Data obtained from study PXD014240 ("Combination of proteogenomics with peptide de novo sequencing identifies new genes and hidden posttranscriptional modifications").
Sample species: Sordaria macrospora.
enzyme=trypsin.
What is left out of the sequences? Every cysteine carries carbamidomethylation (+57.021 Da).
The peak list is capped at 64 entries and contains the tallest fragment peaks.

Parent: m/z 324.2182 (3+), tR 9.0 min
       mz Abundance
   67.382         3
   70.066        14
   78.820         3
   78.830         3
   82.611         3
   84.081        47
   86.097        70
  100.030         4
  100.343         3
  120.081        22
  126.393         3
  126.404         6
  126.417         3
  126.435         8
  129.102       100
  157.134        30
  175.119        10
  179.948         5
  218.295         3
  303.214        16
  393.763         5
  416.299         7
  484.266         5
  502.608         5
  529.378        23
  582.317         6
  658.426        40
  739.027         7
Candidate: ALKELIKR
Posterior probability: 99%
Lower-ranked matches: nothing close
Molecular formula: C44H83N13O11; Bond coverage: 6 of 7; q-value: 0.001; Residues whose order the peaks leave open: A1-L2
Fragment ions: 86.097 (imm L/I); 84.081 (imm K-17); 658.426 (y_5); 157.134 (a_2); 529.378 (y_4); 303.214 (y_2); 175.119 (y_1); 416.299 (y_3); 393.763 (y_6(2+))